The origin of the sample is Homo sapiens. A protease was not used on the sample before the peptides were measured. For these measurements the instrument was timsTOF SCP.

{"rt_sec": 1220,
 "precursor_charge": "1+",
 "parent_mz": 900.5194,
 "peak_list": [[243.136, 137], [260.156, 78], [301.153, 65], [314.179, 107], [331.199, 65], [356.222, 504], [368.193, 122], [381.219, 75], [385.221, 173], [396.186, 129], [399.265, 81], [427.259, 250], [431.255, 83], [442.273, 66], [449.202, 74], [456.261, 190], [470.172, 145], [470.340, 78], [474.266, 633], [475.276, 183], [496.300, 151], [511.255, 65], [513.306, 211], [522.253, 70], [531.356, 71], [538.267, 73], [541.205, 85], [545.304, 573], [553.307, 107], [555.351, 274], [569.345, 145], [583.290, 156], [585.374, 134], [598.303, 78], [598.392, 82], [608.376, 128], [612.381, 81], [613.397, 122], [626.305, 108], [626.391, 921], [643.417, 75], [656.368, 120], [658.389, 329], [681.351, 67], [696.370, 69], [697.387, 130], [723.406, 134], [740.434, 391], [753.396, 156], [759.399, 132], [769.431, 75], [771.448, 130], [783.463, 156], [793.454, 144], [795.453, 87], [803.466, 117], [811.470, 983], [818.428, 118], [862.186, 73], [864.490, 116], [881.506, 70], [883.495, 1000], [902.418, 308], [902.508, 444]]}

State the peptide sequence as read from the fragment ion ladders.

Since the precursor at m/z 900.5194 has charge 1+, its neutral mass is 899.512 Da.

We read the y series from the C-terminus, starting from water plus a proton (19.018):
y 474.266: +455.248 = an unassigned stretch
y 545.304: +71.038 = A
y 658.389: +113.085 = L/I
Step from the last y ion to MH+: 242.13 = a gap consistent with E + L/I, or K + N

b series, read from the N-terminus, starting from a proton (1.007):
b2 243.136: +242.129 = a gap consistent with E + L/I, or K + N
b3 356.222: +113.086 = L/I
b4 427.259: +71.037 = A
b5 555.351: +128.092 = K
b6 626.391: +71.040 = A
b7 740.434: +114.043 = N
b8 811.470: +71.036 = A
Final b -> MH+ less water: 71.04 = A

What the steps support is <242.129>LAKANAA; they leave the rest open. Leu and Ile weigh the same, so both are written L.

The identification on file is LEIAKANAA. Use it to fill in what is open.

242.129 = LE (calculated 242.127)
Whole peptide: calculated 899.508 Da, measured 899.512.

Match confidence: near certain, 99%
Fragment matches: y5 at 474.266, y6 +A at 545.304, y7 +I at 658.389, b2 +LE at 243.136, b3 +I at 356.222, b4 +A at 427.259, b5 +K at 555.351, b6 +A at 626.391, b7 +N at 740.434, b8 +A at 811.470, y8-H2O at 769.431, b6-H2O at 608.376, b7-NH3 at 723.406, b8-H2O at 793.454, a4 at 399.265, a6 at 598.392, parent-NH3 at 883.495, KAN internal at 314.179, AKAN internal at 385.221, EIAK internal at 442.273, y5 iso1 at 475.276